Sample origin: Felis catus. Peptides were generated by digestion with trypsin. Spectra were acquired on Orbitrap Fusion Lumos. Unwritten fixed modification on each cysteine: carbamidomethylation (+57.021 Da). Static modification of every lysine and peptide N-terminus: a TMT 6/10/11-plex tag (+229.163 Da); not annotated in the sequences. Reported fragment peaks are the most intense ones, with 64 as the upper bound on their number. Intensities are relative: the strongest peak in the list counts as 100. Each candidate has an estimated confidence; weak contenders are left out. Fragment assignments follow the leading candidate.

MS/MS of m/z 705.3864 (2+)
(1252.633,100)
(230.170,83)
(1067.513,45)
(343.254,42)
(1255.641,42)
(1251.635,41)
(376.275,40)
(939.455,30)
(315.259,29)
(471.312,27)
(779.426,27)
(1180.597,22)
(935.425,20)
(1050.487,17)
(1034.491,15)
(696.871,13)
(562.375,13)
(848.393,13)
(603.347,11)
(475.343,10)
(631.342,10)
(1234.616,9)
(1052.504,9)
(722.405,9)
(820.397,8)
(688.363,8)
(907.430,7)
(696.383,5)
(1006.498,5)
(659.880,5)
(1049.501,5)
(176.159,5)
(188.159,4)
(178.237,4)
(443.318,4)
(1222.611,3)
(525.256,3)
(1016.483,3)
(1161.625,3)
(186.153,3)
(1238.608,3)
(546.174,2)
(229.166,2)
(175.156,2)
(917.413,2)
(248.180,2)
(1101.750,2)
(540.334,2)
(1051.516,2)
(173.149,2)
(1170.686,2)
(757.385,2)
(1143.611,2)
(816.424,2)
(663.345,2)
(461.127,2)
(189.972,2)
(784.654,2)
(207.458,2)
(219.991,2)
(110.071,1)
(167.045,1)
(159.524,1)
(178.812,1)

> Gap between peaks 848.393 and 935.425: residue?
Here the gap is 87.032, a match for serine (S) with its residue mass of 87.032.

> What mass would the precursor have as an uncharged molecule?
That works out to 1408.758 Da: (m/z − 1.00728) × 2.

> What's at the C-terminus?
It is lysine (K).

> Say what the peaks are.
y1 at 376.275, y2 at 475.343, y3 at 562.375, y4 at 722.405, y5 at 779.426, y6 at 939.455, y7 at 1067.513, b1 at 343.254, b2 at 471.312, b3 at 631.342, b4 at 688.363, b5 at 848.393, b6 at 935.425, b7 at 1034.491, y7-H2O at 1049.501, y7-NH3 at 1050.487, y7-H2O++ at 525.256, b6-H2O at 917.413, b7-H2O at 1016.483, a1 at 315.259, a2 at 443.318, a3 at 603.347, a5 at 820.397, a6 at 907.430, a7 at 1006.498, precursor-H2O++ at 696.383, precursor-NH3++ at 696.871, intact tag at 230.170

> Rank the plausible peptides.
IQCGCSVK
Chance of being right: 99%
Not ruled out: none

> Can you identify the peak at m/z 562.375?
m/z 562.375 is y3: the last 3 residues (SVK), charge 1+.

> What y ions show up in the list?
y1, y2, y3, y4, y5, y6 and y7.